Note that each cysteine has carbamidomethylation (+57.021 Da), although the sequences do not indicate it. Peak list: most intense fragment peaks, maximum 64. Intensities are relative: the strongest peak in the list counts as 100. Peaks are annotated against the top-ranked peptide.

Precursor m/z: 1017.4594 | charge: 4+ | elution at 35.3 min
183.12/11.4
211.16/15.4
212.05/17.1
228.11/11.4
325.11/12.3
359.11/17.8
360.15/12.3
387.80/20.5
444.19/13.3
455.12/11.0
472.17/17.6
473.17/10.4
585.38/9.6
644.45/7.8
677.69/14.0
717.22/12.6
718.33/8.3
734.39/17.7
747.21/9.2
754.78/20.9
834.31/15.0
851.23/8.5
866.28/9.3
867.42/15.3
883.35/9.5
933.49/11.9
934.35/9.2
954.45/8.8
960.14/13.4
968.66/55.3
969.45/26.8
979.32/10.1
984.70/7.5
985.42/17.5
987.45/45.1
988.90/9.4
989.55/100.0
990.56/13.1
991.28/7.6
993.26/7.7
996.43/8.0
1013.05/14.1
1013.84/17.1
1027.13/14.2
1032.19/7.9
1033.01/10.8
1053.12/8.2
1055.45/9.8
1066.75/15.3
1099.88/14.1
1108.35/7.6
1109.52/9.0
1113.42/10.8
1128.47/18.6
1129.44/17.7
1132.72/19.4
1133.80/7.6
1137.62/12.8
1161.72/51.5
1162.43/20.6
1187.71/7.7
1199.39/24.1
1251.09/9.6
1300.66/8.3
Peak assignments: a2 at 183.12; b2 at 211.16; b3 at 325.11; y6²⁺ at 387.80; b4 at 472.17; b5 at 585.38; a6 at 644.45; b13²⁺ at 734.39; y12²⁺ at 754.78; y15²⁺ at 933.49; b9-NH3 at 954.45; y24³⁺ at 987.45; y16²⁺ at 991.28; precursor-H2O⁴⁺ at 1013.05; y25³⁺ at 1033.01; y17²⁺ at 1055.45; y26³⁺ at 1066.75; y28³⁺ at 1132.72; y29³⁺ at 1161.72; y30³⁺ at 1199.39; y21²⁺ at 1300.66
Sequence: LPNFLSVVTHPFDPETYEDEIDEEETMDEEGRQR
Reliability: 99%
Lower-ranked matches: n/a
Formula: C175H260N44O66S; Share of listed intensity explained: 35%; Protein: Another transcription unit protein (Atu, Q94546); Position in protein: 400-433; Protein's organism: Drosophila melanogaster; Observed mass: 4065.808 Da

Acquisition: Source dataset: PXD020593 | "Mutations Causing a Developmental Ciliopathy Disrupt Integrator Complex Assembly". Species listed for the study: Drosophila melanogaster and Homo sapiens. Digestion was done with trypsin. Tandem mass spectra were obtained on Orbitrap Fusion. Fragment m/z values are accurate only to about 0.5.